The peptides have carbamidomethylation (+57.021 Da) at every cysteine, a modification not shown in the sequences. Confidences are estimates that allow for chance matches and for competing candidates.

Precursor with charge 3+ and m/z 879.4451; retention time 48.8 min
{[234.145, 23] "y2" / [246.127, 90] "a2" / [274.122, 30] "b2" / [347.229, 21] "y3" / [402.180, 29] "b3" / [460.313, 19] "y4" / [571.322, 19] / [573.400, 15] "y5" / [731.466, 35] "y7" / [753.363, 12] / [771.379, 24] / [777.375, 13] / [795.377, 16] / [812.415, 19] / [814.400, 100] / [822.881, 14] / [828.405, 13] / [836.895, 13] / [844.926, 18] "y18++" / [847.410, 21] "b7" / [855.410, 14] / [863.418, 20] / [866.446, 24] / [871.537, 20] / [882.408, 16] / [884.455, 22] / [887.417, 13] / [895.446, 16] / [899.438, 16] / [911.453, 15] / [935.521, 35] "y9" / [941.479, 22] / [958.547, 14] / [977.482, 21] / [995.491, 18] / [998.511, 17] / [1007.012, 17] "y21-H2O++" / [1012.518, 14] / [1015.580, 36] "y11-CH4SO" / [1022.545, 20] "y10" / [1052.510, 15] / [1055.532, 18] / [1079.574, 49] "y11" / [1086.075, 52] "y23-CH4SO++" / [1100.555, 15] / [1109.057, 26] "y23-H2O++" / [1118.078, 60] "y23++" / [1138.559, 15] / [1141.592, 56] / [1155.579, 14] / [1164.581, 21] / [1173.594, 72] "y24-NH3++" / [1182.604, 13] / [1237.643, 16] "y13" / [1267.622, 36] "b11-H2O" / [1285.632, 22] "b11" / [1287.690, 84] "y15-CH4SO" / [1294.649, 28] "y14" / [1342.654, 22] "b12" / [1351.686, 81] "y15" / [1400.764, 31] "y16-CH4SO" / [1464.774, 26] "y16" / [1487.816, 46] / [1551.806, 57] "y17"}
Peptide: CLQGFQLTHSLGGGTGSGM[+15.9949]GTLLISK
Certainty: very high, 99%
Mods: oxidation on M19 | Calculated monoisotopic mass: 2635.3098 Da | Error: +1.4 ppm | Backbone bonds with an ion: 17 of 25 | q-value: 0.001 | Neutral mass: 2635.313 Da | Specificity: one end was not made by the enzyme

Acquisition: The analysed material came from Bos taurus. Experimental condition: material: purified brain tubulin; treatment: none (purified tubulin). The protease used was trypsin. Tandem mass spectra were obtained on Q Exactive HF.